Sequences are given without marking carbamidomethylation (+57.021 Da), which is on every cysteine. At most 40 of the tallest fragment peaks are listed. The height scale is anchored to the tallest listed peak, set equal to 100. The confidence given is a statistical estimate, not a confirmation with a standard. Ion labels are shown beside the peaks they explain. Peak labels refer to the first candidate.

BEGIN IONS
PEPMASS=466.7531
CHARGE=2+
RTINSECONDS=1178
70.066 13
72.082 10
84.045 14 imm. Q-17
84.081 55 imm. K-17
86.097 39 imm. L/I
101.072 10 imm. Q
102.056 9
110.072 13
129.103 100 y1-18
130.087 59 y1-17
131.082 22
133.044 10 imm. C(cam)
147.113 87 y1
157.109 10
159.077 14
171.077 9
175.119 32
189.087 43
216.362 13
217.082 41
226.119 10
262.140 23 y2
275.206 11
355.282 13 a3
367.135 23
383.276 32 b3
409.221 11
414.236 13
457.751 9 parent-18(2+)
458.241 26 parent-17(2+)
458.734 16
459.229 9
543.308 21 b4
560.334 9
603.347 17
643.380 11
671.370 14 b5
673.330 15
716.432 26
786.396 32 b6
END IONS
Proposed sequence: RLICQDK
Confidence: 98%
Runners-up: none close
Modified residues: only the fixed ones
Theoretical neutral mass: 931.4909 Da
Backbone bonds with an ion: 4 of 6
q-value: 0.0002
Residues the ladder does not order: R1-I3

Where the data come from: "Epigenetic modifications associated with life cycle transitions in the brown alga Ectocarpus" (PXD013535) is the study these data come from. The sample originates from Ectocarpus siliculosus. The protease here was trypsin. Instrument: Q Exactive HF-X (fragmentation by HCD).